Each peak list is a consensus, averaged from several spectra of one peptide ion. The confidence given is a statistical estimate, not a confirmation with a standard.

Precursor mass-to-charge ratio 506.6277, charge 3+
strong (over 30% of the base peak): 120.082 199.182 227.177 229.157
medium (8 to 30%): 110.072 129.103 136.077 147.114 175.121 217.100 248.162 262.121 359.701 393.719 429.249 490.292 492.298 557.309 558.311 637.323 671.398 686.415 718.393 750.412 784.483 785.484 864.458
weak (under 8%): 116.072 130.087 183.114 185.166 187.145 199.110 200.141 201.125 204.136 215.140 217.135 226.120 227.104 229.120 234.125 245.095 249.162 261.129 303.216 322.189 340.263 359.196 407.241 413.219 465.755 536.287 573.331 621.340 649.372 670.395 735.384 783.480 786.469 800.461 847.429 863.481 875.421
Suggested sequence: IDTILVKEGQFVR, high
Mods: none; Molecular formula: C69H116N18O20; Theoretical neutral mass: 1516.8613 Da; Intensity explained: 17%; Order not shown by the fragments: I1-D2, T3-V6, E8-V12
Assignments:
120.08: Imm-F
175.12: y1
201.13: a2
229.12: b2
735.38: y6
863.48: y7

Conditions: The sample analysed here came from Escherichia coli. Fragmentation method: HCD.